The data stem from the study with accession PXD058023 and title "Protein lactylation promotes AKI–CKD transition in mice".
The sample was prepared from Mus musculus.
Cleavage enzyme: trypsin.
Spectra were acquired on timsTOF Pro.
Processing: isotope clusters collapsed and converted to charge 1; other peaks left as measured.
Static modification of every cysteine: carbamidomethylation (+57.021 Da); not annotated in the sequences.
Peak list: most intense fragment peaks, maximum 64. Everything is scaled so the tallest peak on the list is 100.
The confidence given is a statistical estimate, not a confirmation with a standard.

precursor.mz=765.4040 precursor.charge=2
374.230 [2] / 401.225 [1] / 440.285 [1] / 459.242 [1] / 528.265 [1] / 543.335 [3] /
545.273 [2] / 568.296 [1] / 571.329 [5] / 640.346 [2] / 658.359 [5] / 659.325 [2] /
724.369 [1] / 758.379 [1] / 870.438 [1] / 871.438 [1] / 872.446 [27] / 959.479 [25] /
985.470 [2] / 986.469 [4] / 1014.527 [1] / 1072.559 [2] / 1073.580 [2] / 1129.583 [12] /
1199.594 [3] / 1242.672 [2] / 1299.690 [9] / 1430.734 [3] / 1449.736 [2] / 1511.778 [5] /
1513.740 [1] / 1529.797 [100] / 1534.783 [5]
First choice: VMGLGLSPEEK[hydroxyisobutyryl]QR
Confidence in the match: probable, 90%
Modified residues: hydroxyisobutyrylation on K11
Calculated mass: 1528.7919 Da
Error: +1.0 ppm
Share of listed intensity explained: 82%
Bonds covered: 7 of 12
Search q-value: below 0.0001
Source protein: Apoptosis-inducing factor 1, mitochondrial (Aifm1, Q9Z0X1)
Protein positions: 98-110
Measured neutral mass: 1528.793 Da
Order not fixed by the main ion series: P8-R13
Fragment assignments:
| m/z | ion |
|---|---|
| 1529.797 | prec |
| 872.446 | y6 |
| 959.479 | y7 |
| 1129.583 | y9 |
| 1299.690 | y11 |
| 658.359 | b7 |
| 571.329 | b6 |
| 543.335 | a6 |
| 1430.734 | y12 |
| 1242.672 | y10 |
| 640.346 | b7-H2O |
| 1072.559 | y8 |
| 401.225 | b4 |